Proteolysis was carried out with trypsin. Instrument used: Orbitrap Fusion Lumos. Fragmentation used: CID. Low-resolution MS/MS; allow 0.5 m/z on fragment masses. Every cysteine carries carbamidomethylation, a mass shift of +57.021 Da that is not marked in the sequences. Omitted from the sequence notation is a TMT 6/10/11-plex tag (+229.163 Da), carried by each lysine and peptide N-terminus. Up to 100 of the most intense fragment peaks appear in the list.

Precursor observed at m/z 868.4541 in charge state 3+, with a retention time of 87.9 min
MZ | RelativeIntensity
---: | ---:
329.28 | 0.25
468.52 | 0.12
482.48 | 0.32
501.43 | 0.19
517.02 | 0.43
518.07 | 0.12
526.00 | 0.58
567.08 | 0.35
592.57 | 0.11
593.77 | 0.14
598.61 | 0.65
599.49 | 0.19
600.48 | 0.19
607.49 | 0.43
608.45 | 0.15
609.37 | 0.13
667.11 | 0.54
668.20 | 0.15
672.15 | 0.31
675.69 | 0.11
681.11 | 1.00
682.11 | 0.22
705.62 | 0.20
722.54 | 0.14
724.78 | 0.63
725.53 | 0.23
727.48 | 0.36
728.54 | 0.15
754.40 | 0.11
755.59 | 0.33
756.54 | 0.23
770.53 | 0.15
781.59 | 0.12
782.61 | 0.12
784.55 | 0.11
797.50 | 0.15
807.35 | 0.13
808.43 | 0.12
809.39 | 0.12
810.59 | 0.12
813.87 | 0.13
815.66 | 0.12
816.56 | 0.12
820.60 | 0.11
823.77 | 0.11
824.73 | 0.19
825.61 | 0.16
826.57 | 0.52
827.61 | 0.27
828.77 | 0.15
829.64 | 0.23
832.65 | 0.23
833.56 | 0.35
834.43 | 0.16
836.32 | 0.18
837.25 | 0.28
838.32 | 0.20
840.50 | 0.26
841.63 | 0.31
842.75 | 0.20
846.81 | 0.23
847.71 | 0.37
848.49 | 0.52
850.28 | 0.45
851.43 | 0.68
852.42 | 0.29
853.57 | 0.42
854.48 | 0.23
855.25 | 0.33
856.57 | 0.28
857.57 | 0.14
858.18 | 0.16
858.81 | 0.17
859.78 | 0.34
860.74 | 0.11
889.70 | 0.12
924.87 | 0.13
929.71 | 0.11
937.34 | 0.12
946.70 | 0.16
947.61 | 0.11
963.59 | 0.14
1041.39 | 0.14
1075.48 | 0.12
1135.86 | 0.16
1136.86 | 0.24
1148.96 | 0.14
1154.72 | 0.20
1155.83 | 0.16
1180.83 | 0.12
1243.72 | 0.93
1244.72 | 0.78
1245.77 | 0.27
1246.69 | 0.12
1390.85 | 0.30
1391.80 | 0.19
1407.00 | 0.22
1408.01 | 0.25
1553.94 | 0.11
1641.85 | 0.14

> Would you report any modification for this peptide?
No modifications to list.

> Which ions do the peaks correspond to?
681.11 b(10)++
1243.72 y(10)
1244.72 y(10) isotope
526.00 b(8)++
826.57 b(6)
607.49 b(9)++
727.48 b(5)
833.56 y(6)
482.48 b(7)++
672.15 b(10)-H2O++
1390.85 y(11)
827.61 b(6) isotope
829.64 b(13)++
1391.80 y(11) isotope
834.43 y(6) isotope
946.70 y(7) or b(7)-NH3
728.54 b(5) isotope
963.59 b(7)
1075.48 y(8)
889.70 y(14)++
1553.94 y(12)

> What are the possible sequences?
AQGLQVHSYFPAELWEETIR, very strong

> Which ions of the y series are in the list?
y6, y8, y10, y11, y12 and y14.